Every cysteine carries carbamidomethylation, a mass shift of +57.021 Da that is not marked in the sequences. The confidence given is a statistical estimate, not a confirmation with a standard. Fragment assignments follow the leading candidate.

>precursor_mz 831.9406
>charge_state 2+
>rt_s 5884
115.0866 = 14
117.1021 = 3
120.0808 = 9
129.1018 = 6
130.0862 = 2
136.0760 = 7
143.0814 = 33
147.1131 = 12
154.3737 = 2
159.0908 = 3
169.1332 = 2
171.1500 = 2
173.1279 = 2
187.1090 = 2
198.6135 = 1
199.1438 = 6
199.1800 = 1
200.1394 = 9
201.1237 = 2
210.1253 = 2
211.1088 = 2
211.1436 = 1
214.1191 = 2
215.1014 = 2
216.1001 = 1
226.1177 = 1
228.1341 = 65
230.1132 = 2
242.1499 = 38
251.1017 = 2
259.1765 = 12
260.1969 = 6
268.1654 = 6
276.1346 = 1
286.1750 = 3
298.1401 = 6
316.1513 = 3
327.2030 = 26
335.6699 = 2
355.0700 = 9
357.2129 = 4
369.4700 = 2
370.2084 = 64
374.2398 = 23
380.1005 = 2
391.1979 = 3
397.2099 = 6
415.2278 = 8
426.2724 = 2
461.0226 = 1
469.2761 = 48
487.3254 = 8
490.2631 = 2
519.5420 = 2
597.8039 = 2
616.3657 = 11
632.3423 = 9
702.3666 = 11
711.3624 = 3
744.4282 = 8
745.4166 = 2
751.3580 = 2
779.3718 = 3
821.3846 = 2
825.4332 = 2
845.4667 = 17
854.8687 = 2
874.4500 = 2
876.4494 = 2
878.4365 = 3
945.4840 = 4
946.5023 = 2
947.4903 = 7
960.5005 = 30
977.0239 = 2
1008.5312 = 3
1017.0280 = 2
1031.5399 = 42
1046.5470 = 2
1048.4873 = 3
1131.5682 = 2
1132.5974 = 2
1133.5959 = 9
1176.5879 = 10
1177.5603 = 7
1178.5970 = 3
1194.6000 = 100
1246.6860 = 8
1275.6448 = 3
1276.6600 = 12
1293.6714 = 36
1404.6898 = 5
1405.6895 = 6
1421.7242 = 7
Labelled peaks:
  147.1131 y1
  260.1969 y2
  374.2398 y3
  487.3254 y4
  616.3657 y5
  744.4282 y6
  845.4667 y7
  960.5005 y8
  1031.5399 y9
  1194.6000 y10
  597.8039 y10++
  1293.6714 y11
  1421.7242 y12
  711.3624 y12++
  143.0814 b1
  242.1499 b2
  370.2084 b3
  469.2761 b4
  632.3423 b5
  129.1018 y1-H2O
  130.0862 y1-NH3
  357.2129 y3-NH3
  1176.5879 y10-H2O
  1177.5603 y10-NH3
  1275.6448 y11-H2O
  1404.6898 y12-NH3
  702.3666 y12-H2O++
  115.0866 a1
  200.1394 internal VQ-CO
  228.1341 internal VQ
  230.1132 internal TQ
  327.2030 internal VQV
  391.1979 internal QVY
  490.2631 internal VQVY
  136.0760 Imm-Y
  1405.6895 y12-NH3 M+1
Candidates:
1. (carb)-VVQVYADTQEINLK | 0.99
Modified residues: carbamylation on the N-terminus
Calculated mass: 1661.8625 Da
Explained intensity: 78%
Bonds covered: 13 of 13

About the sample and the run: Sample source (organism): Homo sapiens. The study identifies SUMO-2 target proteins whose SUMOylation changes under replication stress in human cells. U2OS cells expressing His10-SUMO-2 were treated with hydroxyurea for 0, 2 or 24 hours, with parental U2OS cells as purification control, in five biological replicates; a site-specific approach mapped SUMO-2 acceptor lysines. Recorded for this sample: strain: U2OS; treatment: hydroxyurea; time: 2 h; extract: His10-SUMO-2 conjugate purification (denaturing). Proteins were digested with trypsin. Spectra were acquired by HCD fragmentation.